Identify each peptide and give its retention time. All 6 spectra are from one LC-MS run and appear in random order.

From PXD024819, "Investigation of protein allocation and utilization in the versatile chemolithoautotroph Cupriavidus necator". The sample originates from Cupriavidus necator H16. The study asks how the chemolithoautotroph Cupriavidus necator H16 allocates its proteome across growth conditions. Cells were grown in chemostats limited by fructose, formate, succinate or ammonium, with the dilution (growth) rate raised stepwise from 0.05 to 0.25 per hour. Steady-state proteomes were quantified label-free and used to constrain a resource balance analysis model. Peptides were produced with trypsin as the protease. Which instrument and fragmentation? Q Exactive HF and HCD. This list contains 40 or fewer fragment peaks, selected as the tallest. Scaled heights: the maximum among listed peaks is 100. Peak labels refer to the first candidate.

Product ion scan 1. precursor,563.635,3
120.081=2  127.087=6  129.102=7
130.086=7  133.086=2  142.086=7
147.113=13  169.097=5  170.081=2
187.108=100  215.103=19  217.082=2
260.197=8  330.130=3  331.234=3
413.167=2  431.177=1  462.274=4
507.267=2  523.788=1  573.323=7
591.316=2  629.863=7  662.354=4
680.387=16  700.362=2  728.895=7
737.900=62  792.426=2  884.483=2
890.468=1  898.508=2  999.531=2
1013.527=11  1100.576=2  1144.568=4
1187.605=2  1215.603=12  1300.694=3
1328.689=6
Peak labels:
mz,ion
129.102,y1-H2O+
130.086,y1-NH3+
147.113,y1+
187.108,a2+
215.103,b2+
217.082,internal DT
260.197,y2+
330.130,b3+
331.234,y3+
413.167,b4-H2O+
431.177,b4+
462.274,y4+
523.788,y9++
573.323,y10++
591.316,y5+
629.863,y11++
662.354,y6+
680.387,y12++
728.895,y13-H2O++
737.900,y13++
890.468,y8+
Ranked matches:
#1 DVDTIVRDLAEMAIK [very high]
RT: 70.1 min

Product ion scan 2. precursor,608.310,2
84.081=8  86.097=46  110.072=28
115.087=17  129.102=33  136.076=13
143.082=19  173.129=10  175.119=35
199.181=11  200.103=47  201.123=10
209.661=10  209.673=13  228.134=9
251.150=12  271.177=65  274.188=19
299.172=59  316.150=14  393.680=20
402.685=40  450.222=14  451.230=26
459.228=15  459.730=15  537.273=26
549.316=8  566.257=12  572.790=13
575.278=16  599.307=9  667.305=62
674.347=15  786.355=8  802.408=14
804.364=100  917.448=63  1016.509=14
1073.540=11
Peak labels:
mz,ion
86.097,imm. L/I
110.072,imm. H
115.087,a2+
143.082,b2+
175.119,y1+
200.103,b3+
228.134,internal AGV
251.150,internal IH
271.177,a4+
299.172,b4+
393.680,y6-H2O++
402.685,y6++
450.222,y7-H2O++
451.230,y3+
459.228,y7++
459.730,y7++ 13C
537.273,y9++
549.316,b6+
566.257,y4+
572.790,y10++
599.307,precursor-H2O++
667.305,y5+
786.355,y6-H2O+
804.364,y6+
917.448,y7+
1016.509,y8+
1073.540,y9+
Ranked matches:
#1 AAGVIHTDFER [very high]
RT: 26.5 min

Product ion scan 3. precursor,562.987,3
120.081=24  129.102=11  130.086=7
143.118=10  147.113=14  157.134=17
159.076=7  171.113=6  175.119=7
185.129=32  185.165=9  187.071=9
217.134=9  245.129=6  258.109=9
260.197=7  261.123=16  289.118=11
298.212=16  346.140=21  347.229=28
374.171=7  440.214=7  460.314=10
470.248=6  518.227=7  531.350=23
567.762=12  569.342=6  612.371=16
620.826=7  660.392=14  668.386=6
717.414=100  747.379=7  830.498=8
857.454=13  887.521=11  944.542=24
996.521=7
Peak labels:
mz,ion
129.102,y1-H2O+
130.086,y1-NH3+
143.118,internal GL-CO
147.113,y1+
157.134,a2+
159.076,internal TG
171.113,internal GL
185.129,b2+
187.071,internal GE
258.109,internal GEA
260.197,y2+
298.212,b3+
347.229,y3+
460.314,y4+
531.350,y5+
612.371,b7+
660.392,y6+
717.414,y7+
830.498,y8+
857.454,b10+
887.521,y9+
944.542,y10+
Ranked matches:
#1 IALVTGGMGGLGEAISIK [very high]
RT: 55.6 min

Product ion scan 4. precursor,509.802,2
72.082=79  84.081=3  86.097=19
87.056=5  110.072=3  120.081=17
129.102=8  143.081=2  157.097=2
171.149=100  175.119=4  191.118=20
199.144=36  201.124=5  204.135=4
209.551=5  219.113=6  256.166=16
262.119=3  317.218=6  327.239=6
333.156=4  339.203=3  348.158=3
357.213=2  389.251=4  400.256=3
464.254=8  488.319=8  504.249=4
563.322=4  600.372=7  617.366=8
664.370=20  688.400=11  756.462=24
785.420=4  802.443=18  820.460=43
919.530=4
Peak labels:
mz,ion
72.082,imm. V
84.081,imm. K-NH3
86.097,imm. L/I
129.102,y1-H2O+
157.097,internal VG
171.149,a2+
199.144,b2+
201.124,internal VT
204.135,y2+
256.166,b3+
317.218,y3+
348.158,internal TVM(ox)
357.213,internal VGVT
400.256,y4-CH4SO+
464.254,y4+
563.322,y5+
600.372,y6-CH4SO+
664.370,y6+
756.462,y8-CH4SO+
802.443,y8-H2O+
820.460,y8+
919.530,y9+
Ranked matches:
#1 VVGVTVM(ox)IGK [very high]
Looks chimeric with: AFNAEVTLR, charge 2, m/z 510.78; its peaks: y1+ 175.119, b2+ 219.113, b3+ 333.156, y3+ 389.251, y4+ 488.319, y5+ 617.366, y6+ 688.400
RT: 35.0 min

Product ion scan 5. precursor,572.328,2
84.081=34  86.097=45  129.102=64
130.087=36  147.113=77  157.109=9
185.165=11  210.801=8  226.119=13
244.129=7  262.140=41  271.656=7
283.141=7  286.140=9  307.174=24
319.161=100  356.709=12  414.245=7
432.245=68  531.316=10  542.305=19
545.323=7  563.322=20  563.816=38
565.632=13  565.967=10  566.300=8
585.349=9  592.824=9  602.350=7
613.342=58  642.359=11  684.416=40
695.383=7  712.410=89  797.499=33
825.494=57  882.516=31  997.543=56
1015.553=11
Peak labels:
mz,ion
84.081,imm. K-NH3
86.097,imm. L/I
129.102,y1-H2O+
130.087,y1-NH3+
147.113,y1+
244.129,y2-H2O+
262.140,y2+
271.656,b5++
286.140,internal LGD
307.174,b6++
319.161,y3+
356.709,b7++
414.245,b4+
432.245,y4+
531.316,y5+
542.305,b5+
563.322,precursor-H2O++
563.816,precursor-NH3++
585.349,a6+
602.350,y6+
613.342,b6+
684.416,a7+
695.383,b7-NH3+
712.410,b7+
797.499,a8+
825.494,b8+
882.516,b9+
997.543,b10+
Ranked matches:
#1 RGTVQAVLGDK [very high]
RT: 22.3 min

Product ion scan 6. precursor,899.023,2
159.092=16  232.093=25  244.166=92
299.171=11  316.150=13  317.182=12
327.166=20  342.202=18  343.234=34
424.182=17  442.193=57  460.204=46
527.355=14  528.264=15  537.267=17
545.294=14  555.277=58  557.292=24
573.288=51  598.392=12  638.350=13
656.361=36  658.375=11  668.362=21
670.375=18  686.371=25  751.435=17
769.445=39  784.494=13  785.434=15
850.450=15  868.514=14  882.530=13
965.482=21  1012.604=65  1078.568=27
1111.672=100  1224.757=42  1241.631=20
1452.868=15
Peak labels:
mz,ion
232.093,b3+
244.166,y2+
316.150,internal SID
327.166,b4-H2O+
342.202,internal IDL
343.234,y3+
442.193,b5-H2O+
460.204,b5+
527.355,y5+
545.294,a6+
555.277,b6-H2O+
573.288,b6+
598.392,y6+
658.375,a7+
668.362,b7-H2O+
686.371,b7+
784.494,y8+
785.434,b8+
1012.604,y10+
1111.672,y11+
1224.757,y12+
1452.868,y14+
Ranked matches:
#1 SGSIDLIVIDSVAALVPK [very high]
RT: 76.4 min